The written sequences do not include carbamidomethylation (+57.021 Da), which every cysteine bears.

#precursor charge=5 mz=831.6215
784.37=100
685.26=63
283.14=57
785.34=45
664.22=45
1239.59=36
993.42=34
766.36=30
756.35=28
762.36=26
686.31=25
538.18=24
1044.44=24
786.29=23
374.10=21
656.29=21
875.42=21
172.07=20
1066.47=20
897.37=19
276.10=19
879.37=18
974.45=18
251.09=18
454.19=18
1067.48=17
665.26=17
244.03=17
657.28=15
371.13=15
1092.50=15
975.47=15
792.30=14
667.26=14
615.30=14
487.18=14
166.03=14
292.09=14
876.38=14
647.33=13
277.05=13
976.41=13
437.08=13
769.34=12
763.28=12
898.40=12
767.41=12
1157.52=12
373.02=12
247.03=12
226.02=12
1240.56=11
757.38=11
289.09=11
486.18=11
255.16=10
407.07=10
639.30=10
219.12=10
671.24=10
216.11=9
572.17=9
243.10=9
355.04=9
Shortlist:
1) LHTDAFVPGQPFELQFLVLENEYQVFVNSKPICQF [probable, 90%]
Mods: only the fixed ones
Formula: C195H285N45O54S
Theoretical neutral mass: 4153.0659 Da
Backbone bonds with an ion: 13 of 34
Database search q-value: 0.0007
Neutral mass: 4153.071 Da
Residues whose order the peaks leave open: L1-H2, T3-A5, P8-Q10, P11-V25, P31-I32, C33-Q34
Peak assignments:
y1	166.03
b2	251.09
y2-18	276.10
y3-17	437.08
y3	454.19
b5	538.18
y5	664.22
y5 isotope	665.26
b6-18	667.26
b6	685.26
b6 isotope	686.31
a7	756.35
b7-18	766.36
b7-18 isotope	767.41
b7	784.37
b7 isotope	785.34
y6	792.30
y7	879.37
y8	993.42
b10	1066.47
b10 isotope	1067.48
y9	1092.50
y10	1239.59
y10 isotope	1240.56

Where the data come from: The proteins underwent trypsin digestion. The method of fragmentation was HCD. Fragments were measured at unit resolution, so match them within 0.5 m/z.